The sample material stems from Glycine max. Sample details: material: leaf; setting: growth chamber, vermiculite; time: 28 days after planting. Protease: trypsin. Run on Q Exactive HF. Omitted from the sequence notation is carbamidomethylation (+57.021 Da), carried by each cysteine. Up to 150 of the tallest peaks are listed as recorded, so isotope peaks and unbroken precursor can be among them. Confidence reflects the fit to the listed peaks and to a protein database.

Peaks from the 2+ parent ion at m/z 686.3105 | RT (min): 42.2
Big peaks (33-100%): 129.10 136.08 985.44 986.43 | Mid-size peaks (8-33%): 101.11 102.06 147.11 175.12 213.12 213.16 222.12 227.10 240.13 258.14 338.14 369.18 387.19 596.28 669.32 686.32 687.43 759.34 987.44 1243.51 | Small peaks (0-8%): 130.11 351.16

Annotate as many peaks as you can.
101.11 a1 | 102.06 imm(E) | 136.08 imm(Y) | 175.12 y1 | 227.10 int(EP) | 240.13 b2-H2O | 258.14 b2 | 369.18 b3-H2O | 387.19 b3 | 596.28 y6 | 759.34 y7 | 985.44 y9 | 986.43 y9 M+1 | 987.44 y9 M+2 | 1243.51 y11

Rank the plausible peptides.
{"KEEPEYGSGYGR": "firm"}

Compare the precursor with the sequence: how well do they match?
Error -2.8 ppm vs. calculated m/z 686.3124.

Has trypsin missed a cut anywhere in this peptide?
No cut occurred after K1, so the count is 1.